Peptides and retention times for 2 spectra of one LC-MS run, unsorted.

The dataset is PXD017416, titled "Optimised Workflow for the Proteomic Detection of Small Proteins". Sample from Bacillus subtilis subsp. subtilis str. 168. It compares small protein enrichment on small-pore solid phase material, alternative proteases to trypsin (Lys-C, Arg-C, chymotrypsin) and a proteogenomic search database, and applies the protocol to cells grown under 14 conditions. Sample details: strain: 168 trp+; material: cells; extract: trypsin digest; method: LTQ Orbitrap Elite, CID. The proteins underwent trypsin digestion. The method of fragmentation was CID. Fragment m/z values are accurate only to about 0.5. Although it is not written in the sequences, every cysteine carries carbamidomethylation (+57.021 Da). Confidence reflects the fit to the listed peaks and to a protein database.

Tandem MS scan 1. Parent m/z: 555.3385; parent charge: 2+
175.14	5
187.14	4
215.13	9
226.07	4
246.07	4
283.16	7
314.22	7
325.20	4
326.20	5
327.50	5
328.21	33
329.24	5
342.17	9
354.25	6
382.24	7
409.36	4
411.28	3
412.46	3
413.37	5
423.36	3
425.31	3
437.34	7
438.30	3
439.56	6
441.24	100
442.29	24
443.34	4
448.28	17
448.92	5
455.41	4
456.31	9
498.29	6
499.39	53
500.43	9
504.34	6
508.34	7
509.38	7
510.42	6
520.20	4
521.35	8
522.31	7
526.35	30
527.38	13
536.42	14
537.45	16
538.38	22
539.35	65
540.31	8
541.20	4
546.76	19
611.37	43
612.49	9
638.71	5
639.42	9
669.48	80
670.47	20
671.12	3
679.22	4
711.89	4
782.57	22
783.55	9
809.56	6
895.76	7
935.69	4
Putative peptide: DVLLLGPQVR - 0.99
Explained peaks:
y_1 175.14
a_2 187.14
b_2 215.13
b_3 328.21
a_4 413.37
b_4-H2O 423.36
b_4 441.24
b_4 isotope 442.29
y_8(2+) 448.28
y_4 499.39
y_4 isotope 500.43
a_5 526.35
b_5-H2O 536.42
y_5-H2O 538.38
y_5-NH3 539.35
y_5-NH3 isotope 540.31
b_6 611.37
b_6 isotope 612.49
y_6 669.48
y_6 isotope 670.47
y_7 782.57
y_7 isotope 783.55
b_9 935.69
Eluted at 95.3 min

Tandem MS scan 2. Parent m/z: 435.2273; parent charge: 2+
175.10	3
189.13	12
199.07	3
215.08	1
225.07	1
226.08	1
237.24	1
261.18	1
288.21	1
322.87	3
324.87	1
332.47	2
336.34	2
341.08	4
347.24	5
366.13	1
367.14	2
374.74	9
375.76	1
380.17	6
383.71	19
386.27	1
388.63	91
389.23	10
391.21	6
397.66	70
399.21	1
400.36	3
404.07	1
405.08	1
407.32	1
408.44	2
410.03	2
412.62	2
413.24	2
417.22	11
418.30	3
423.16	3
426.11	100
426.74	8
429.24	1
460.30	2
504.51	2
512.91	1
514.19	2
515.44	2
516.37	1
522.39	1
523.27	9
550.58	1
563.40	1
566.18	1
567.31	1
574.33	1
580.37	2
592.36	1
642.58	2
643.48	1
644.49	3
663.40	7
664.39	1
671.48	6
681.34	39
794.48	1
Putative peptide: SHANIGTIG - 0.99
Explained peaks:
y_2 189.13
y_4 347.24
b_8(2+) 397.66
b_4 410.03
prec-H2O(2+) 426.11
b_5 523.27
b_7-H2O 663.40
b_7 681.34
Eluted at 24.5 min